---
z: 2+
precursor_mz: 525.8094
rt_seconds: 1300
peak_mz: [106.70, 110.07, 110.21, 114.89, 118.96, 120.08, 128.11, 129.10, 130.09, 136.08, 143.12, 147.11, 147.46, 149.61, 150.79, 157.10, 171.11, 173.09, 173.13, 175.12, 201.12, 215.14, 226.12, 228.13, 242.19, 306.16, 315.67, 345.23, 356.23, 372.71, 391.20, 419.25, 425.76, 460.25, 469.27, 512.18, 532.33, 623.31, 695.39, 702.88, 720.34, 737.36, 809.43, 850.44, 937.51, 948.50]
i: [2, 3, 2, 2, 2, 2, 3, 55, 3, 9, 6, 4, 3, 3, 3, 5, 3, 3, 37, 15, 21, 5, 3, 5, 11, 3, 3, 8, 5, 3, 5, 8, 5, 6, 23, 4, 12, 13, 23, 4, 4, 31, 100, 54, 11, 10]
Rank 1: IKNYILMR, probability 99%
Modified residues: none
Theoretical neutral mass: 1049.6056 Da
Mass error: -1.3 ppm
Cleavages seen: 7 of 7
Protein: Matrin-3 (MATR3, P43243)
Residues: 523-530
Neutral mass: 1049.604 Da
Fragment ions: imm(Y) = 136.08 | y1+ = 175.12 | b2+ = 242.19 | y2+ = 306.16 | b3+ = 356.23 | y3+ = 419.25 | y7++ = 469.27 | y4+ = 532.33 | y5+ = 695.39 | y6+ = 809.43 | y7+ = 937.51

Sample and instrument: The sample originates from Homo sapiens. Conditions of this sample: strain: HEK293T; material: cell lysate immunoprecipitate; genotype: Flag-DCLK1 overexpression; extract: co-immunoprecipitation. The digesting enzyme was trypsin. Acquired on Q Exactive Plus with HCD.